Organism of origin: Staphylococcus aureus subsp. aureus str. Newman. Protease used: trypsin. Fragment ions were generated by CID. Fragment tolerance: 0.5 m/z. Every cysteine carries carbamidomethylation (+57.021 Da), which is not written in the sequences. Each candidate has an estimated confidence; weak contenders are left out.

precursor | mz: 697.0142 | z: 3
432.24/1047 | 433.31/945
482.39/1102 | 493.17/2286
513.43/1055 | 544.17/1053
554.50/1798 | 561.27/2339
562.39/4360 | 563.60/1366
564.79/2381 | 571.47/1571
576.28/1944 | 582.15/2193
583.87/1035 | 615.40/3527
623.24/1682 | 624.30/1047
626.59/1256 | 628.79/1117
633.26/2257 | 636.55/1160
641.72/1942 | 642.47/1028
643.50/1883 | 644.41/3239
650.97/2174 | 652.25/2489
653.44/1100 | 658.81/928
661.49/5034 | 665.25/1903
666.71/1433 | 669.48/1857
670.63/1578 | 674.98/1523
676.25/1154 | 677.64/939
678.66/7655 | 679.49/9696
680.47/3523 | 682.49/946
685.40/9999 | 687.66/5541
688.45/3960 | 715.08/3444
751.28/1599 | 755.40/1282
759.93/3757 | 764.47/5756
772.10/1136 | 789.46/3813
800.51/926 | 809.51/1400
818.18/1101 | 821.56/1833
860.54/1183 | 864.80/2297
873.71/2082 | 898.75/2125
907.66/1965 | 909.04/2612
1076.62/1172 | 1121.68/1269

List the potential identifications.
  TGNAQVSQKVDTAQVNGDTR (prob. 0.99)

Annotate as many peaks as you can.
y(5) 562.39 | b(11)^2 564.79 | b(6) 571.47 | b(12)^2 615.40 | b(13)^2 650.97 | y(6) 661.49 | b(14)^2 715.08 | y(14)^2 759.93 | b(15)^2 764.47 | y(7) 789.46 | y(15)^2 809.51 | b(16)^2 821.56 | y(8) 860.54 | y(16)^2 873.71 | b(18)^2 907.66 | y(17)^2 909.04 | y(10) 1076.62

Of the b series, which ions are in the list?
b6, b11, b12, b13, b14, b15, b16 and b18.

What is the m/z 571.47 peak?
At m/z 571.47: b(6), corresponding to the first 6 residues (TGNAQV), charge 1+.